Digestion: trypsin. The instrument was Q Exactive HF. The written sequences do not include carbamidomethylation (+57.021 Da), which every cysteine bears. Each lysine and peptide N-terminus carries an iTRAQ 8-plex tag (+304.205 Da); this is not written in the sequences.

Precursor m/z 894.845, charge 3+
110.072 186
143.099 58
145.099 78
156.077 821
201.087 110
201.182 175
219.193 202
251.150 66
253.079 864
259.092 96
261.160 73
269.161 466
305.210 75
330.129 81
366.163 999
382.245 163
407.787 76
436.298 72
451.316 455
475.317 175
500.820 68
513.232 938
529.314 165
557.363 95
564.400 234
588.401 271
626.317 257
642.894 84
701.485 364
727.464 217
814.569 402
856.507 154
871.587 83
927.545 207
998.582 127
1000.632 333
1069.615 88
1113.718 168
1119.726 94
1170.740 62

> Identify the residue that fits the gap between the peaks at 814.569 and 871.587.
Peak-to-peak difference 57.018; matches glycine (G), residue mass 57.021.

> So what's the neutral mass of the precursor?
Neutral mass: 2681.513 Da; formula: (m/z − 1.00728) × 3.

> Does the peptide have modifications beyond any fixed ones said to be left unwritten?
No modification to report.

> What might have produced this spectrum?
GIILIGEIGGGAEEAAAEYLK
Confidence in the match: secure, 99%

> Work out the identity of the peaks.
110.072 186 unknown
143.099 58 unknown
145.099 78 unknown
156.077 821 unknown
201.087 110 unknown
201.182 175 unknown
219.193 202 unknown
251.150 66 unknown
253.079 864 unknown
259.092 96 unknown
261.160 73 unknown
269.161 466 unknown
305.210 75 whole tag
330.129 81 internal AEE
366.163 999 unknown
382.245 163 unknown
407.787 76 unknown
436.298 72 unknown
451.316 455 y(1)
475.317 175 b(2)
500.820 68 unknown
513.232 938 unknown
529.314 165 unknown
557.363 95 unknown
564.400 234 y(2)
588.401 271 b(3)
626.317 257 unknown
642.894 84 unknown
701.485 364 b(4)
727.464 217 y(3)
814.569 402 b(5)
856.507 154 y(4)
871.587 83 b(6)
927.545 207 y(5)
998.582 127 y(6)
1000.632 333 b(7)
1069.615 88 y(7)
1113.718 168 b(8)
1119.726 94 unknown
1170.740 62 b(9)

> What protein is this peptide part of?
Succinate--CoA ligase [ADP/GDP-forming] subunit alpha, mitochondrial (C7M84_021485, A0A3R7PBU9), residues 227 to 247.

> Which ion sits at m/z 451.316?
The identity of the m/z 451.316 peak is y(1): the last residue (K), charge 1+.

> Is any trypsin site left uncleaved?
The peptide contains none.